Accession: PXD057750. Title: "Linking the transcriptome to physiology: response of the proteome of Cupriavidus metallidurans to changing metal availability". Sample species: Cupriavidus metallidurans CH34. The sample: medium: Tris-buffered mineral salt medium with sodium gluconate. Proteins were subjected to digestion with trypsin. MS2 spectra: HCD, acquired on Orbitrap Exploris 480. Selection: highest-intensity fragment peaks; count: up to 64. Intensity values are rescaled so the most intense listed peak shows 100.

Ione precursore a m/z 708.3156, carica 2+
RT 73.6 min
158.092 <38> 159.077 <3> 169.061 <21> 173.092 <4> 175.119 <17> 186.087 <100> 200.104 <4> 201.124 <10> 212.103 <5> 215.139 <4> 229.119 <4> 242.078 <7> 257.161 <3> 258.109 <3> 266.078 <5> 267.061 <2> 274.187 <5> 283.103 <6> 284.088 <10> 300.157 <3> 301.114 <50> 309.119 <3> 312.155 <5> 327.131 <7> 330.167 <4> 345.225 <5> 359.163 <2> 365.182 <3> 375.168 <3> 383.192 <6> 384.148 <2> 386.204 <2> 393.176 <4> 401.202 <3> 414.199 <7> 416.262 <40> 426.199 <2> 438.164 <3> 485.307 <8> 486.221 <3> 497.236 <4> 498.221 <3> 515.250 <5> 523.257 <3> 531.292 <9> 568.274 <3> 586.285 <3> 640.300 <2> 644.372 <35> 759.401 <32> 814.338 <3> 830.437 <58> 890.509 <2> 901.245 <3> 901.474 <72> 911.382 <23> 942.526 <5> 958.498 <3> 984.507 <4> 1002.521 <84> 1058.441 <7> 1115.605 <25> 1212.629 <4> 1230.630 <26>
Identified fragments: 175.119 y(1), 523.257 y(5), 814.338 y(7), 911.382 y(8), 1058.441 y(9), 159.077 b(2), 158.092 y(1)-NH3, 212.103 b(3)-H2O
ID: GTAQFPMC(cam)GFSGR
Confidence: 0.90
Modified residues: carbamidomethylation on C8 | Chemical formula: C60H90N18O18S2 | Precursor mass error: +3.1 ppm | Intensity explained: 12% | Cleavages seen: 6 of 12 | Species: Cupriavidus metallidurans | Neutral mass: 1414.617 Da